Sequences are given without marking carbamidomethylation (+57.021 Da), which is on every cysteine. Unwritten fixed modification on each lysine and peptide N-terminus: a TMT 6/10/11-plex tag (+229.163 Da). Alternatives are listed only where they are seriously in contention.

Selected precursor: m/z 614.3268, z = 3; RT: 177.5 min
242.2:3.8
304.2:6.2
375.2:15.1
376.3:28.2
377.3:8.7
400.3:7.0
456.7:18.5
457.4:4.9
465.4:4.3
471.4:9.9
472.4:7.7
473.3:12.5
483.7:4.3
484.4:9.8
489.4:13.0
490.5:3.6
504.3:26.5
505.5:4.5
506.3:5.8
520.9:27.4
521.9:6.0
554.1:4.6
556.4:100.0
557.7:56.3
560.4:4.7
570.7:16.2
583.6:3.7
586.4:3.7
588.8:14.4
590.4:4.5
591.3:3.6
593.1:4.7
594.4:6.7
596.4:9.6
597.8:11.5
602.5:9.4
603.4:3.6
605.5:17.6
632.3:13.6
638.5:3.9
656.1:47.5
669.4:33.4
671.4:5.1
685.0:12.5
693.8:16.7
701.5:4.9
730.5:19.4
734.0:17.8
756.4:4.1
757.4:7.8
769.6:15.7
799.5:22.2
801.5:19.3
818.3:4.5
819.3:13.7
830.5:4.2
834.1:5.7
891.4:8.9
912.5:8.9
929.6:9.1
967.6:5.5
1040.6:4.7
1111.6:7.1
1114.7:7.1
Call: DYYQLQAILEAER (0.99)
Modifications: only the fixed ones
Monoisotopic mass: 1839.9570 Da
Error: +0.9 ppm
Species: Homo sapiens
Precursor neutral mass: 1839.959 Da
Order not shown by the fragments: D1-Y3
Fragment matches: 304.2 [y2], 375.2 [y3], 465.4 [y8 2+], 504.3 [y4], 505.5 [y4 isotope], 520.9 [b6 2+], 556.4 [b7 2+], 669.4 [b9 2+], 671.4 [b3], 730.5 [y6], 734.0 [b10 2+], 769.6 [b11 2+], 799.5 [b4], 801.5 [y7], 834.1 [b12 2+], 912.5 [b5], 929.6 [y8], 1040.6 [b6], 1111.6 [b7]

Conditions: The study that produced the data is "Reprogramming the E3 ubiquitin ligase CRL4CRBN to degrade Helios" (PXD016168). Sample origin: Homo sapiens. The sample was digested using trypsin. Setup: Orbitrap Fusion Lumos, CID. MS2 resolution: low (0.5 m/z tolerance).